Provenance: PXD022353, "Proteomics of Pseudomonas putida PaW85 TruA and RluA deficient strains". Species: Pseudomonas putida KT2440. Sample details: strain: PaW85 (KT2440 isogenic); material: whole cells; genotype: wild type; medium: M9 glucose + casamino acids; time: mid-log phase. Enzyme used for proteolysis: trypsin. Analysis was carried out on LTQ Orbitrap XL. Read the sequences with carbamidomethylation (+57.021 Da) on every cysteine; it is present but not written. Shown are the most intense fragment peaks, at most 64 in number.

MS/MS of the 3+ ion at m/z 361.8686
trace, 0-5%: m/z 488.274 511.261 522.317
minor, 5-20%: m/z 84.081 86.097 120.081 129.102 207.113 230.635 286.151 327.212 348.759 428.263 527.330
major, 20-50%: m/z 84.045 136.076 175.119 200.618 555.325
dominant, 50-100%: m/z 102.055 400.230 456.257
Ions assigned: 84.045: E-H2O immonium, 86.097: L/I immonium, 102.055: E immonium, 175.119: y1, 200.618: y3 2+, 286.151: y2-NH3, 327.212: b3, 400.230: y3, 428.263: a4, 456.257: b4, 511.261: y4-H2O, 527.330: a5, 555.325: b5
Sequence: RGLEVEPQR [secure, 99%]
Modified residues: none; Molecular formula: C45H78N16O15; Theoretical neutral mass: 1082.5833 Da; Bond coverage: 5 of 8; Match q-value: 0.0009; From protein: Glycosyl transferase (PP_1786, Q88LZ0); Position in protein: 175-183; Species: Pseudomonas putida; Neutral mass: 1082.584 Da